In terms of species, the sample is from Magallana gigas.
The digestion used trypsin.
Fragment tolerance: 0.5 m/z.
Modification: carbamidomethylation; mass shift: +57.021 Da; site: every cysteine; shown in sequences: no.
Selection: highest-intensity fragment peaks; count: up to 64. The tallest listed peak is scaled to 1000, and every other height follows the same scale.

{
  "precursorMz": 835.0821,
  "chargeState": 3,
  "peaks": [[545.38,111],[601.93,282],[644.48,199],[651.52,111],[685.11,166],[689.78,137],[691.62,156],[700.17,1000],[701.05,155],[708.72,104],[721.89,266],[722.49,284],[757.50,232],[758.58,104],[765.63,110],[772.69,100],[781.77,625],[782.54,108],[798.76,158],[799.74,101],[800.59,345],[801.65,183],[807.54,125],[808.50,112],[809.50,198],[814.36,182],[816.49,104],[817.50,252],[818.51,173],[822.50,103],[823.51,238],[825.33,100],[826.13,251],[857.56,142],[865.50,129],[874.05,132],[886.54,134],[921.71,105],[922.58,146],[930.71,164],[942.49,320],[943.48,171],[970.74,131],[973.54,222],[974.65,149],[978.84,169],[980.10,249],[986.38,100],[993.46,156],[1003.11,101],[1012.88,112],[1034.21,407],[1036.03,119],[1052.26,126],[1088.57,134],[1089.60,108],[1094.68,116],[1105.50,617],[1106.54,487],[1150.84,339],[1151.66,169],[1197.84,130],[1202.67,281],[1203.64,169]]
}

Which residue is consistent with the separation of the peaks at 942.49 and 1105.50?
It works out to 163.01, which fits tyrosine (Y) (residue mass 163.06).

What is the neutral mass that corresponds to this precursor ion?
M = (m/z − 1.00728) × 3 = 2502.224 Da.

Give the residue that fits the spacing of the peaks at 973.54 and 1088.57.
gap=115.03; residue=aspartate (D); residue mass=115.03

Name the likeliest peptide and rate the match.
YEAGDHVAVYPVNDSELVDLIGK - near certain

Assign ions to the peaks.
545.38 is y5, 601.93 is b11(2+) or y11(2+), 644.48 is y6, 651.52 is y12(2+) or b12(2+), 700.17 is y13(2+), 757.50 is y7, 758.58 is y7 M+1, 781.77 is y14(2+), 800.59 is b15-H2O(2+), 809.50 is b15(2+), 874.05 is b16(2+), 886.54 is y8, 930.71 is b17(2+), 942.49 is b9, 943.48 is b9 M+1, 973.54 is y9, 974.65 is y9 M+1, 980.10 is b18(2+), 1088.57 is y10, 1089.60 is y10 M+1, 1105.50 is b10, 1106.54 is b10 M+1, 1150.84 is b21(2+), 1202.67 is y11 or b11

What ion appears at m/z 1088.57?
At m/z 1088.57 the ion is y10, which denotes the last 10 residues (DSELVDLIGK), charge 1+.

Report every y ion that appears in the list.
y5, y6, y7, y8, y9, y10, y13 and y14.

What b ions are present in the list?
b9, b10, b15, b16, b17, b18 and b21.